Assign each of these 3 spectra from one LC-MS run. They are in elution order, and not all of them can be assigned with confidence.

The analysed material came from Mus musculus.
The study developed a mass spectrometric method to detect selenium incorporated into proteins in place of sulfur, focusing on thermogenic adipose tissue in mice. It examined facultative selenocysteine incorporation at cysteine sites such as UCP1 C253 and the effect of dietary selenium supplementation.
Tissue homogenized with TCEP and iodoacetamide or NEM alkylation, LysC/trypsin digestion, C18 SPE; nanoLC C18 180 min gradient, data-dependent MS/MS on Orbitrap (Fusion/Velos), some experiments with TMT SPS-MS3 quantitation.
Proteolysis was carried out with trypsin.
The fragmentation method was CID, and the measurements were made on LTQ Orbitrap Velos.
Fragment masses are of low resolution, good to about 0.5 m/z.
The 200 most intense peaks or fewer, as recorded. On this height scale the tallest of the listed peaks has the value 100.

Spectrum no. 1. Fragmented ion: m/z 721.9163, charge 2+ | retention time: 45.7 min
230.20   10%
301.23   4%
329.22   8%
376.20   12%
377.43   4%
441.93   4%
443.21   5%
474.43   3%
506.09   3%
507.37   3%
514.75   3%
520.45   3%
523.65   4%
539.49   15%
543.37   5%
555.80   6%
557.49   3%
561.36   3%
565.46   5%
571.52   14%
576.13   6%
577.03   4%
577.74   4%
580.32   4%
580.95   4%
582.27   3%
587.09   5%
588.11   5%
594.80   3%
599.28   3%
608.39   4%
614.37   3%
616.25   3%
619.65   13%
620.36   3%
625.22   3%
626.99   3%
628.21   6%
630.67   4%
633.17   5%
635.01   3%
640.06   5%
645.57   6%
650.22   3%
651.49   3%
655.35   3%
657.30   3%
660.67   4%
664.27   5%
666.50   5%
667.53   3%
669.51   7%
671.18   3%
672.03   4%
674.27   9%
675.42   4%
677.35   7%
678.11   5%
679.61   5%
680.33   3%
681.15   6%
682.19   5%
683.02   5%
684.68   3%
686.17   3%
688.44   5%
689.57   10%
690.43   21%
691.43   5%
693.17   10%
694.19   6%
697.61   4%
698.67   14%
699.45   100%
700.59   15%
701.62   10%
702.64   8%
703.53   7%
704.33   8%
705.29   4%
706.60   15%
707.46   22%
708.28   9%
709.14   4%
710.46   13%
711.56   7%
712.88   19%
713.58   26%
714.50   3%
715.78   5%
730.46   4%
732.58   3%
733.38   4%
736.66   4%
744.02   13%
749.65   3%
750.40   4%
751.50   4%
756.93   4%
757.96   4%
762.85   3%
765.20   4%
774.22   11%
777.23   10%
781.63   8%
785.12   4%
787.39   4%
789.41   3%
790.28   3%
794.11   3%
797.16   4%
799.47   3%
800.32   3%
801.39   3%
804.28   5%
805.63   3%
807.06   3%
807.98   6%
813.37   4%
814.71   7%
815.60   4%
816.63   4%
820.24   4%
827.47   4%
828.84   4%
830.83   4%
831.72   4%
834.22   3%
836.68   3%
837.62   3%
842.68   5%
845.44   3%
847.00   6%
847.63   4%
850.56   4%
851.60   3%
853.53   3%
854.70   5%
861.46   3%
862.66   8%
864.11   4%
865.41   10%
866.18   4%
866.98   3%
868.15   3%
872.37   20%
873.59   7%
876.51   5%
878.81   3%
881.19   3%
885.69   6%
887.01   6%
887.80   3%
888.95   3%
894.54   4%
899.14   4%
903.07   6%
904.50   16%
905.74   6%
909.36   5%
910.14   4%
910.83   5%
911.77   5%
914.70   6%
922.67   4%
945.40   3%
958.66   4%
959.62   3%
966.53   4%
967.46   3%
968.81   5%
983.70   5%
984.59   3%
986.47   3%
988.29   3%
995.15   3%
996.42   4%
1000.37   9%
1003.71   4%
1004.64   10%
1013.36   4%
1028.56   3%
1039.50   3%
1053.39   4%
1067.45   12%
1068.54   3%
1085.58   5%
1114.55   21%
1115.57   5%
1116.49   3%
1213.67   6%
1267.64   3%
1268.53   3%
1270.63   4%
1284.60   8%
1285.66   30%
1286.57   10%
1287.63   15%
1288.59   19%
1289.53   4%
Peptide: [TMT6plex]-VNQFWYK[TMT6plex] [35%]
Assigned peaks:
301.23: a1
329.22: b1
376.20: y1
443.21: b2
539.49: y2
571.52: b3
690.43: a4
707.46: y3-H2O
708.28: y3-H2O iso1
712.88: precursor-H2O++
872.37: y4
904.50: b5
1000.37: y5
1067.45: b6
1068.54: b6 iso1
1114.55: y6
1115.57: y6 iso1

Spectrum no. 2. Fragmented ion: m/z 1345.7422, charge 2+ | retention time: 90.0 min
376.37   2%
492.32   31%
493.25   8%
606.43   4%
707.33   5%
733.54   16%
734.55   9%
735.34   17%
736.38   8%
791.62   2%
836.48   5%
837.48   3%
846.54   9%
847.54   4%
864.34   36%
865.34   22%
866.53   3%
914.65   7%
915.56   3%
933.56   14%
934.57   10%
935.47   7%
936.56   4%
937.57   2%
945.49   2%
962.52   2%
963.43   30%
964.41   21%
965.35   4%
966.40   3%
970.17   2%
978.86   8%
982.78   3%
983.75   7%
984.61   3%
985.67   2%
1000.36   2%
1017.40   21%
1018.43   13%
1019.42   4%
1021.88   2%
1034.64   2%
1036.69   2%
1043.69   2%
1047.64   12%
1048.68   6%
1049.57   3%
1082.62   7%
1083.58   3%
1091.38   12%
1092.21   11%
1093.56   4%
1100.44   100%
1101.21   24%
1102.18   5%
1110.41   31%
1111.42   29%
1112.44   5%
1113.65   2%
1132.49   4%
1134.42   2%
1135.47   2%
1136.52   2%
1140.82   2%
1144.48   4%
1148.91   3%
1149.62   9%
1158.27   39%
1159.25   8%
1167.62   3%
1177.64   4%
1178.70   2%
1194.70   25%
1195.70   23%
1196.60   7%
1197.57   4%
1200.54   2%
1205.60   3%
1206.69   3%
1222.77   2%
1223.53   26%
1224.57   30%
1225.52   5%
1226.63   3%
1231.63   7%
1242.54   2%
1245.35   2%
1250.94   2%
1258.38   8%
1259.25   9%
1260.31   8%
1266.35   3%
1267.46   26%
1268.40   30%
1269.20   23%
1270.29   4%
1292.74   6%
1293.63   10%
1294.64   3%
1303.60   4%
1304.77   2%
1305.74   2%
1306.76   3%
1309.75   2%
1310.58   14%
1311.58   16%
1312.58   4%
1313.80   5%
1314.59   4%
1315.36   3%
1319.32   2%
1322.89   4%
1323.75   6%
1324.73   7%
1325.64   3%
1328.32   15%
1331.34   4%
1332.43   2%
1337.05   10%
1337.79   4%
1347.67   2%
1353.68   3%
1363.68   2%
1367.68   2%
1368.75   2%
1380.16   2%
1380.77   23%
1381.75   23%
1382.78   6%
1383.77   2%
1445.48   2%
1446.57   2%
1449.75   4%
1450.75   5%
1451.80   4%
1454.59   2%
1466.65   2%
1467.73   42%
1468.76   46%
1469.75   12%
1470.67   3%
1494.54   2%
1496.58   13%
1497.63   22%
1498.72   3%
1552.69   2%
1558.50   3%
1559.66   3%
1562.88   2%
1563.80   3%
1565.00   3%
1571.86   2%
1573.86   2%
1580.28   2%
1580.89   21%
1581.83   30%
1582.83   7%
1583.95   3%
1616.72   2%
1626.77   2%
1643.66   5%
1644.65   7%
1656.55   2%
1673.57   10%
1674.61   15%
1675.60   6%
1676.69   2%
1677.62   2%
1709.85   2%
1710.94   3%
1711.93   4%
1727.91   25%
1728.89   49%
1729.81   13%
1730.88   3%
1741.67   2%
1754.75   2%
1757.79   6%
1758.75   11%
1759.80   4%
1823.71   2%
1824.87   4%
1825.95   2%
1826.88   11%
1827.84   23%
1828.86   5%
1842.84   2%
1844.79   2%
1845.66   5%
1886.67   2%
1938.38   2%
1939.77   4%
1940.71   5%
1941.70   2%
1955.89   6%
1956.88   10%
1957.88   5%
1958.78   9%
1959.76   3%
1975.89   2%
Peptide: [TMT6plex]-FDGGEEVFLSGEFNSLK[TMT6plex]K[TMT6plex] [99%]
Calculated monoisotopic mass: 2689.4572 Da | Explained intensity: 45% | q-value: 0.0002 | Stretches of unproven order: F1-D2, G3-E5
Assigned peaks:
492.32: b2
493.25: b2 iso1
707.33: a5
733.54: y2
735.34: b5
736.38: b5 iso1
846.54: y3
847.54: y3 iso1
864.34: b6
865.34: b6 iso1
933.56: y4
934.57: y4 iso1
945.49: b7-H2O
963.43: b7
964.41: b7 iso1
1047.64: y5
1048.68: y5 iso1
1100.44: y16++
1110.41: b8
1158.27: b17++
1177.64: y6-NH3
1178.70: y6-NH3 iso1
1194.70: y6
1195.70: y6 iso1
1205.60: b9-H2O
1223.53: b9
1305.74: y7-H2O
1306.76: y7-NH3
1310.58: b10
1323.75: y7
1380.77: y8
1381.75: y8 iso1
1449.75: y9-H2O
1450.75: y9-NH3
1451.80: y9-NH3 iso1
1467.73: y9
1496.58: b12
1562.88: y10-H2O
1580.89: y10
1643.66: b13
1710.94: y11-NH3
1711.93: y11-NH3 iso1
1727.91: y11
1757.79: b14
1826.88: y12 or b15-H2O
1827.84: b15-NH3
1828.86: b15-NH3 iso1
1844.79: b15
1939.77: b16-H2O
1940.71: b16-H2O iso1
1957.88: b16

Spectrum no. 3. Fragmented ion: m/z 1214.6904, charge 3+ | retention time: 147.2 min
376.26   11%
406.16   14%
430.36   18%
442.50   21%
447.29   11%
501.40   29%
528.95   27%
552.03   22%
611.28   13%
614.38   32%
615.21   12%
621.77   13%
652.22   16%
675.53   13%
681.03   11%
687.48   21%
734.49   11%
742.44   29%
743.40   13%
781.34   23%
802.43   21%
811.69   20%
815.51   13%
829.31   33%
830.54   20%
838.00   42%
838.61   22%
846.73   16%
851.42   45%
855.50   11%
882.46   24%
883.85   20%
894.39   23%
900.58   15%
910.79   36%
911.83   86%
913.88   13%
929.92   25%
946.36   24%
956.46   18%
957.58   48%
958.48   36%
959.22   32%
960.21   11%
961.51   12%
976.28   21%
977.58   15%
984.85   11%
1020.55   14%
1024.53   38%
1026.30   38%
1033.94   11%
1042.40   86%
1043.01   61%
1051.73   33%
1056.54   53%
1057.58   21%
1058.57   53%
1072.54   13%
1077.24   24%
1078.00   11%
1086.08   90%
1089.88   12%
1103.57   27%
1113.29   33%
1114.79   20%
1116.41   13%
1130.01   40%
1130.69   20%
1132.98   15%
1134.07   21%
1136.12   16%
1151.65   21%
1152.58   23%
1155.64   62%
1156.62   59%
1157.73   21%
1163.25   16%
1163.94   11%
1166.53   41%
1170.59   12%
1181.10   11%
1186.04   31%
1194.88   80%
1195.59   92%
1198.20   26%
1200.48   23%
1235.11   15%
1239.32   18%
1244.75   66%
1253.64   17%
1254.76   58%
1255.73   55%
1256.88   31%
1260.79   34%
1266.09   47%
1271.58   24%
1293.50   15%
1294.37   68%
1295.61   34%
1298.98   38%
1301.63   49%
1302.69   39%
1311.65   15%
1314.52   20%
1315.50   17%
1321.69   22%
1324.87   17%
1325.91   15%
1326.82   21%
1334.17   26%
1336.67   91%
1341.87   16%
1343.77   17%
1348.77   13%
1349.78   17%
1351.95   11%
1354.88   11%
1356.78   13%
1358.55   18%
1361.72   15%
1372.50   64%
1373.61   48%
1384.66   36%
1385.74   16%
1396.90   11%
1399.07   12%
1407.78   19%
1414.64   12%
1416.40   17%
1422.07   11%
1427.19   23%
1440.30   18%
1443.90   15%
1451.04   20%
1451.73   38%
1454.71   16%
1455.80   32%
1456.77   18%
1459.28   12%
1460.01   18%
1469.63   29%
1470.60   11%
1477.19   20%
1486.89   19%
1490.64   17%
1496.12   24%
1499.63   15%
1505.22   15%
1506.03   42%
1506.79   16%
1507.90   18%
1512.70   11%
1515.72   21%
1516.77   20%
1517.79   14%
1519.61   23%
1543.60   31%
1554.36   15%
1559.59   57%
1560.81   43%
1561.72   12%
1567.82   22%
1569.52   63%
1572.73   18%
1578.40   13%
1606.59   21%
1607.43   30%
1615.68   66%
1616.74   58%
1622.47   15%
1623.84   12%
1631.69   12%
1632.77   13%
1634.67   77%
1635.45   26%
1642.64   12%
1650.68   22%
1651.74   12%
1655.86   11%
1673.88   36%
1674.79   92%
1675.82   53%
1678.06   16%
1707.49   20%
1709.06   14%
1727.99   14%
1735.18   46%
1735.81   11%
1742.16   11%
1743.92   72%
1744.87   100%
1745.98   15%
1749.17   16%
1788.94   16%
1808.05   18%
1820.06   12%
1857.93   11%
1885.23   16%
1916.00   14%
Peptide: [TMT6plex]-ISALQSAGVVVSMSPAQLGTTIYK[TMT6plex]EFEK[TMT6plex] [99%]
Calculated monoisotopic mass: 3641.0359 Da | Explained intensity: 22% | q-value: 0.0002 | Stretches of unproven order: S6-A7, P15-A16, Q17-L18, G19-T20, Y23-K24
Assigned peaks:
376.26: y1
430.36: b2
501.40: b3
614.38: b4
615.21: b4 iso1
652.22: y3
742.44: b5
743.40: b5 iso1
781.34: y4
829.31: b6 or b15++
882.46: b7-H2O
900.58: b7
957.58: b8
958.48: b8 iso1
1042.40: y14++
1056.54: b9
1057.58: b9 iso1
1086.08: y15++
1114.79: b21++
1155.64: b10
1194.88: y17++
1254.76: b11
1255.73: b11 iso1
1301.63: y6
1302.69: y6 iso1
1341.87: b12
1414.64: y7
1451.04: y23++
1496.12: b25++
1515.72: y8
1516.77: y8 iso1
1569.52: b26++
1650.68: y27++
1673.88: y10
1727.99: b16